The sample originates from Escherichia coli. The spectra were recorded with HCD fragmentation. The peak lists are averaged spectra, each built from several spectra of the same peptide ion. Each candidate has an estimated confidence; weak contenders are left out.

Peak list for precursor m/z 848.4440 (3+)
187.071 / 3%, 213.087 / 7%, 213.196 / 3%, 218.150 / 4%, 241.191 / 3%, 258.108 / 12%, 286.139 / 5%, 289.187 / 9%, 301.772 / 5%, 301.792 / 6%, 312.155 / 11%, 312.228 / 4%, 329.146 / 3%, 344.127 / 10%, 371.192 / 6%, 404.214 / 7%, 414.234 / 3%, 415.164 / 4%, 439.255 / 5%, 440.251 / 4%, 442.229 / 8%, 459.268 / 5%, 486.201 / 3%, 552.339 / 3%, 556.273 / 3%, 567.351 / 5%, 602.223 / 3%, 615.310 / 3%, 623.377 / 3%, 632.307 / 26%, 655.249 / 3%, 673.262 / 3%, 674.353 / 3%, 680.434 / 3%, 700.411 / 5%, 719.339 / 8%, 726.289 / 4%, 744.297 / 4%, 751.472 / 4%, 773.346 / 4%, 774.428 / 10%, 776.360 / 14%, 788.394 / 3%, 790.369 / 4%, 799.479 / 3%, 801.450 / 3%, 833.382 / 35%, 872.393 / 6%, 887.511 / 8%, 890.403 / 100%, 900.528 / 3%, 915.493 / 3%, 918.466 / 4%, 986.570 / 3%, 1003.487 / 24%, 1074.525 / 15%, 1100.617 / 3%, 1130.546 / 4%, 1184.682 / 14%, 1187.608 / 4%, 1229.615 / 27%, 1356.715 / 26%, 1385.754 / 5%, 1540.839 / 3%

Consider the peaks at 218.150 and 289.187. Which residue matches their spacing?
The spacing of 71.037 matches alanine (A), whose residue mass is 71.037.

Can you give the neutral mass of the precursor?
2542.310 Da, found by subtracting 1.00728 from the m/z and multiplying the difference by 3.

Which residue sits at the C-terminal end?
Residue: lysine (K).

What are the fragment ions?
187.071 internal DA
213.087 internal PD
213.196 internal I(me)I-CO
218.150 y2
241.191 internal I(me)I
258.108 b3
289.187 y3
312.155 internal PDV
312.228 internal I(me)IA
344.127 internal PMD
371.192 b4
404.214 y4
414.234 a5
415.164 internal PMDA
439.255 internal PDVI(me)
440.251 internal KPDV
442.229 b5
486.201 internal PMDAA
552.339 internal PDVI(me)I
556.273 b6
615.310 b12(2+)
623.377 internal PDVI(me)IA
632.307 y6
719.339 y7
773.346 b8-NH3
776.360 y8
790.369 b8
833.382 y9
872.393 y10-H2O
890.403 y10
918.466 b9
1003.487 y11
1074.525 y12
1130.546 b11
1187.608 y13
1229.615 b12
1356.715 b13
1540.839 b15

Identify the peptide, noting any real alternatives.
1. GAELANSFKPDVI(me)IALGGGSPMDAAK - almost certain, 99%

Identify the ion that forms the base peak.
At m/z 890.403 the ion is y10, which denotes the last 10 residues (GGGSPMDAAK), charge 1+.

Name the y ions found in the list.
y2, y3, y4, y6, y7, y8, y9, y10, y11, y12 and y13.

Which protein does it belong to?
Bifunctional aldehyde-alcohol dehydrogenase AdhE (adhE, P0A9Q7), residues 528 to 553.

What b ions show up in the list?
b3, b4, b5, b6, b8, b9, b11, b12, b13 and b15.